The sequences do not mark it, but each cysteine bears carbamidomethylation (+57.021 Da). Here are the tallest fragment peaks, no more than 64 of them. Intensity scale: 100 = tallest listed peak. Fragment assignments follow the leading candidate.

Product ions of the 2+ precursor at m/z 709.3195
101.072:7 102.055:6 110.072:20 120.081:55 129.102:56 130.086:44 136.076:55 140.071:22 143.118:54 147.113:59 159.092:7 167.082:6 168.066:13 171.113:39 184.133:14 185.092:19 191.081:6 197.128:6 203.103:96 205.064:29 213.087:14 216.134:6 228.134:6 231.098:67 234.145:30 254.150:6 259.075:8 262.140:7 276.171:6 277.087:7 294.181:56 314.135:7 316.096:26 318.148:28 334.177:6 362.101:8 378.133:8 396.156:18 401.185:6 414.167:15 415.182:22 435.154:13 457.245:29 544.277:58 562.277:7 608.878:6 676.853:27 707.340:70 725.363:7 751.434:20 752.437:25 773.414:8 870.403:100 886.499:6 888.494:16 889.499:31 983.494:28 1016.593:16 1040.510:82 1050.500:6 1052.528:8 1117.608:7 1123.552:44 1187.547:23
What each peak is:
- y1 +K, 147.113
- y2 +F, 294.181
- y3 +Y, 457.245
- y4 +S, 544.277
- y5 +Y, 707.340
- y6 +Y, 870.403
- y7 +L, 983.494
- y8 +G, 1040.510
- y9 +M(ox), 1187.547
- b2 +TE, 231.098
- b3 +M(ox), 378.133
- b4 +G, 435.154
- y1-H2O, 129.102
- y1-NH3, 130.086
- y2-H2O, 276.171
- y9-CH4SO, 1123.552
- b2-H2O, 213.087
- b3-CH4SO, 314.135
- a2, 203.103
- internal-GL-CO, 143.118
- internal-GL, 171.113
- internal-M(ox)G, 205.064
- internal-EM(ox)-H2O, 259.075
- internal-EM(ox), 277.087
- internal-M(ox)GL, 318.148
- internal-GLY, 334.177
- internal-YYS-H2O, 396.156
- internal-YYS, 414.167
- immonium E, 102.055
- immonium F, 120.081
- immonium Y, 136.076
Rank 1: TEM(ox)GLYYSYFK (99%)
Modified residues: oxidation on M3 | Chemical formula: C67H92N12O20S | Matched intensity: 73% | Cleavages seen: 9 of 10 | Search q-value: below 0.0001 | Measured neutral mass: 1416.624 Da | Order taken from the database: T1-E2

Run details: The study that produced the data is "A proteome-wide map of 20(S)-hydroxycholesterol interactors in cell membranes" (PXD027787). The specimen is from Mus musculus. Experimental condition: strain: NIH3T3; material: cell lysate; extract: biotinylated 20(S)-hydroxycholesterol probe pulldown. Digestion enzyme: trypsin. Fragmentation: HCD.